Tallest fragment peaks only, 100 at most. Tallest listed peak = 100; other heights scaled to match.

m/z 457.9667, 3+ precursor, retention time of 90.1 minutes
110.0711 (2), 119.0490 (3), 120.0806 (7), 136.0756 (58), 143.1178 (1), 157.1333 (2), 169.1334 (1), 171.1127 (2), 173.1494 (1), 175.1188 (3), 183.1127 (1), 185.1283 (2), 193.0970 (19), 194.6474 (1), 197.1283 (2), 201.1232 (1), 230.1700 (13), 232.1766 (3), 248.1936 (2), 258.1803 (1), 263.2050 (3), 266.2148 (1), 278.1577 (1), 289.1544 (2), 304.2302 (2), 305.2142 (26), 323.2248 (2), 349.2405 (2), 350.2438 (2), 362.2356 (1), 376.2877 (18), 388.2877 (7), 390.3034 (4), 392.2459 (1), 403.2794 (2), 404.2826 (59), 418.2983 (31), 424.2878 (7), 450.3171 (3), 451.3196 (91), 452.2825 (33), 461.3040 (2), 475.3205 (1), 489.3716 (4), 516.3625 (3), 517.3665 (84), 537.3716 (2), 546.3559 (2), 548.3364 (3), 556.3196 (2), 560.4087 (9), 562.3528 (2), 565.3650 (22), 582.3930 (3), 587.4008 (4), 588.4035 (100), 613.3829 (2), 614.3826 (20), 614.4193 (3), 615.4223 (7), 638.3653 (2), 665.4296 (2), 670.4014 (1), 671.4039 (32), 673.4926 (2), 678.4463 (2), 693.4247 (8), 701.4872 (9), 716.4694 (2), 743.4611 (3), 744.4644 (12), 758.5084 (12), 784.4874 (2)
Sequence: [+304.2071]-VLALGYK[+304.2071]
Confidence in the match: 0.98
Chemical formula: C53[13C]14H112N10[15N]4O15; Theoretical neutral mass: 1370.8783 Da; Error: +0.0 ppm; Intensity explained: 67%; Cleavages seen: 6 of 6; Observed mass: 1370.878 Da; Order not fixed by the main ion series: none
Assignments: 451.32: y1 | 614.38: y2 | 671.40: y3 | 784.49: y4 | 404.28: b1 | 517.37: b2 | 588.40: b3 | 701.49: b4 | 758.51: b5 | 376.29: a1 | 489.37: a2 | 560.41: a3 | 673.49: a4 | 143.12: int(LG-CO) | 157.13: int(LA-CO) | 171.11: int(LG) | 185.13: int(LA) | 136.08: imm Y | 305.21: whole tag

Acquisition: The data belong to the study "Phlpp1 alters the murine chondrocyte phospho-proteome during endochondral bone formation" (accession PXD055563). Taxonomy: Mus musculus. Sample conditions: material: chondrocytes; extract: total protein (unenriched); fraction: 01. The protein sample was treated with trypsin for digestion. Spectrometer: Orbitrap Fusion Lumos.